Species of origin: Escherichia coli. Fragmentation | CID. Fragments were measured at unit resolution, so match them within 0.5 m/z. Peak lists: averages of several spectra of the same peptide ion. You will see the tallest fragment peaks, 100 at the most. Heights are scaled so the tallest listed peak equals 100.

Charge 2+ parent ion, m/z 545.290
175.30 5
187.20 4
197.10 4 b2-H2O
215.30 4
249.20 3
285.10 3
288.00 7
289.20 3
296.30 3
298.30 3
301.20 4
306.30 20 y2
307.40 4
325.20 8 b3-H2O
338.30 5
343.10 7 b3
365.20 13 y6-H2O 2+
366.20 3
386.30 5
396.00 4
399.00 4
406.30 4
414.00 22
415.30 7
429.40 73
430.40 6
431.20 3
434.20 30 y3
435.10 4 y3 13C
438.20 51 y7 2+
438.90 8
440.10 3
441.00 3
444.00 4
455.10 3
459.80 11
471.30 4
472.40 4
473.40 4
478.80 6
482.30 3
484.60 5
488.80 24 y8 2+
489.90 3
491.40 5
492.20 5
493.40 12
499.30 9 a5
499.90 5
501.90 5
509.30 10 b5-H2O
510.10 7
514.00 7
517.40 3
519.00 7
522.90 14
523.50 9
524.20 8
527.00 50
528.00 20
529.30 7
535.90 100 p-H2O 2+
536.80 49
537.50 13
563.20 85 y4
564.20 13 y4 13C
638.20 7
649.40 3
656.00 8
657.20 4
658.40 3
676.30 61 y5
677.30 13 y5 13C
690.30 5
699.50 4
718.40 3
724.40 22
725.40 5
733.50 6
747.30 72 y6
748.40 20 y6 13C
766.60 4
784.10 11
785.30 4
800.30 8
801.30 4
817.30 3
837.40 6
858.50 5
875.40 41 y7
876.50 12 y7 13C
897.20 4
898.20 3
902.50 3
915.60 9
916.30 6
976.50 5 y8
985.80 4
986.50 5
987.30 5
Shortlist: {"ITQAIEQMR": 0.99}
Modified residues: none
Molecular formula: C45H80N14O15S
Theoretical neutral mass: 1088.5648 Da
Backbone bonds with an ion: 7 of 8
Residues the ladder does not order: M8-R9